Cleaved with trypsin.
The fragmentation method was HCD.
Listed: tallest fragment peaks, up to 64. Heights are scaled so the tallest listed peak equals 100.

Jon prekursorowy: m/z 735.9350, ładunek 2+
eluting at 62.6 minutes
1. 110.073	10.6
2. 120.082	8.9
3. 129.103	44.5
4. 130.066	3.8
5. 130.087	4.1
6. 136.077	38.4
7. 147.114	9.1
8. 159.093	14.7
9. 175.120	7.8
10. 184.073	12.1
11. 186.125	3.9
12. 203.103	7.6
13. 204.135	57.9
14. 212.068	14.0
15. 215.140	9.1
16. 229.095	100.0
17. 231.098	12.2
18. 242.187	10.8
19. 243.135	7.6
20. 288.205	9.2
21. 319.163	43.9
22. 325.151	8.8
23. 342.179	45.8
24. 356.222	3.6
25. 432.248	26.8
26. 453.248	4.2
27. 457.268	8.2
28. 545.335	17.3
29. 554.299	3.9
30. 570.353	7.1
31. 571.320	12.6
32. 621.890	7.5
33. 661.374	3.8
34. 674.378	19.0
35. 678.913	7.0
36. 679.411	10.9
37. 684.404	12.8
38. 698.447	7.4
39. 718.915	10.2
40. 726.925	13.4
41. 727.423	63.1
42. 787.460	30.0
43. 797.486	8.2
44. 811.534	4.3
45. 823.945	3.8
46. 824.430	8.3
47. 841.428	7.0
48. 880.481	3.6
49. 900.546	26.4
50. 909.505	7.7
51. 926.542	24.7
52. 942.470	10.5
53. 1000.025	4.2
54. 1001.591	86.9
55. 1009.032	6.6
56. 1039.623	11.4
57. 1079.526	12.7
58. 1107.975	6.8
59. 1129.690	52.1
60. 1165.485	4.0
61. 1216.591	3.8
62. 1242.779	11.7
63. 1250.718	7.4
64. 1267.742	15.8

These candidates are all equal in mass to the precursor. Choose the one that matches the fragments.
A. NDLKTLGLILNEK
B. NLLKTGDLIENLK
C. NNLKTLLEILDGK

The answer is NNLKTLLEILDGK, option C.

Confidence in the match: 99%
Matched peaks:
147.114,y1
204.135,y2
319.163,y3
432.248,y4
545.335,y5
674.378,y6
787.460,y7
900.546,y8
1001.591,y9
1129.690,y10
1242.779,y11
621.890,y11^2
678.913,y12^2
229.095,b2
342.179,b3
571.320,b5
684.404,b6
797.486,b7
926.542,b8
1039.623,b9
1267.742,b11
129.103,y1-H2O
130.087,y1-NH3
186.125,y2-H2O
212.068,b2-NH3
325.151,b3-NH3
453.248,b4-NH3
554.299,b5-NH3
909.505,b8-NH3
1250.718,b11-NH3
726.925,p-H2O^2
727.423,p-NH3^2
215.140,int TL
242.187,int LK
243.135,int LE
356.222,int LLE
457.268,int TLLE
679.411,y12^2 isotope